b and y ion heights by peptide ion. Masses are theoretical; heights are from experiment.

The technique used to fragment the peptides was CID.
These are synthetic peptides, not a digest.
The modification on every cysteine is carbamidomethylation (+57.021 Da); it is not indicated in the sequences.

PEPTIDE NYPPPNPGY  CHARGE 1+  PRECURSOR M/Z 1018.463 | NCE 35
741.357  100 y7
644.304  6 y6
683.315  4 b6
336.155  2 y3
547.251  2 y5
904.420  2 y8
837.389  1 b8

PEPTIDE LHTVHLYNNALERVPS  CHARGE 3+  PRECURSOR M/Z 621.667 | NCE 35
830.950  100 b14^2
582.301  15 b10^2
587.315  15 y5
700.399  13 y6
203.103  8 y2
806.926  7 y14^2
546.783  6 b9^2
638.844  6 b11^2
701.409  5 b6
588.325  4 b5
703.365  3 b12^2
771.436  3 y7
781.415  3 b13^2
251.150  2 b2
458.272  2 y4
489.761  2 b8^2
581.796  2 y10^2
999.522  2 y9
351.208  1 b6^2
432.740  1 b7^2
706.868  1 y12^2
885.479  1 y8

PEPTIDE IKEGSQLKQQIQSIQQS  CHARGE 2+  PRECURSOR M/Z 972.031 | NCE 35
919.510  100 b16^2
855.481  77 b15^2
1253.721  53 b11
1581.896  51 b14
1381.780  45 b12
884.520  34 b8
791.452  32 b14^2
1140.637  27 b10
756.425  23 b7
1187.638  20 y10
1012.579  17 b9
1468.812  15 b13
690.342  14 y6
691.394  14 b12^2
643.341  11 b6
1059.543  11 y9
1300.722  10 y11
362.167  9 y3
803.426  9 y7
734.910  8 b13^2
562.283  7 y5
915.489  7 y16^2
1572.834  7 y14
851.442  5 y15^2
931.484  5 y8
371.229  4 b3
570.822  4 b10^2
627.364  4 b11^2
786.921  4 y14^2
1709.954  4 b15
515.282  3 b5
1701.877  3 y15
475.251  2 y4
758.410  2 y13^2
1428.781  2 y12
1515.812  2 y13

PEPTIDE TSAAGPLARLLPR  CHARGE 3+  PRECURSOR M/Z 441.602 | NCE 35
567.859  100 y11^2
532.340  38 y10^2
496.822  30 y9^2
189.087  10 b2
611.375  10 y12^2
468.311  7 y8^2
331.161  4 b4
260.124  3 b3
413.233  3 b9^2
498.340  3 y4
419.785  2 y7^2
385.256  1 y3

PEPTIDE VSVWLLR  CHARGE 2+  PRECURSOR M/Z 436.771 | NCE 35
587.366  100 y4
686.435  75 y5
343.721  53 y5^2
401.287  32 y3
187.108  27 b2
773.467  21 y6
288.203  20 y2
286.176  10 b3
472.255  9 b4
175.119  6 y1
585.340  6 b5
698.424  5 b6
387.237  2 y6^2

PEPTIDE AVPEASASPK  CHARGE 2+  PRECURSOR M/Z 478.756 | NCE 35
393.703  100 y8^2
786.399  15 y8
171.113  3 b2
331.198  1 y3

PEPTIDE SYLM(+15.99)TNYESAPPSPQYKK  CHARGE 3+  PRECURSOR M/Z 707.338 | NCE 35
935.456  100 y16^2
878.914  59 y15^2
805.396  36 y14^2
472.764  16 y8^2
697.851  13 y12^2
251.103  8 b2
754.873  8 y13^2
944.520  7 y8
847.467  6 y7
364.187  5 b3
511.222  4 b4
551.798  3 y10^2
663.382  3 y5
612.270  2 b5
616.320  2 y11^2
1176.488  2 b10
508.282  1 y9^2
750.414  1 y6

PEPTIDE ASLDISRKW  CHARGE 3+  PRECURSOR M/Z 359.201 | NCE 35
459.264  100 y7^2
502.780  45 y8^2
402.722  12 y6^2
345.208  11 y5^2
159.076  9 b2
387.187  2 b4

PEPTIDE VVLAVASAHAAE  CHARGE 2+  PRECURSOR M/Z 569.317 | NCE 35
990.573  100 b11
656.300  75 y7
553.371  71 b6
460.272  60 b10^2
495.790  58 b11^2
482.334  54 b5
585.263  48 y6
939.489  45 y10
755.368  40 y8
383.265  32 b4
826.405  29 y9
498.231  28 y5
919.536  28 b10
427.194  21 y4
470.248  17 y10^2
312.228  15 b3
640.403  13 b7
848.499  13 b9
199.144  12 b2
219.098  11 y2
424.753  10 b9^2
519.783  10 y11^2
711.440  8 b8
290.135  4 y3
413.706  3 y9^2
328.654  2 y7^2
378.188  2 y8^2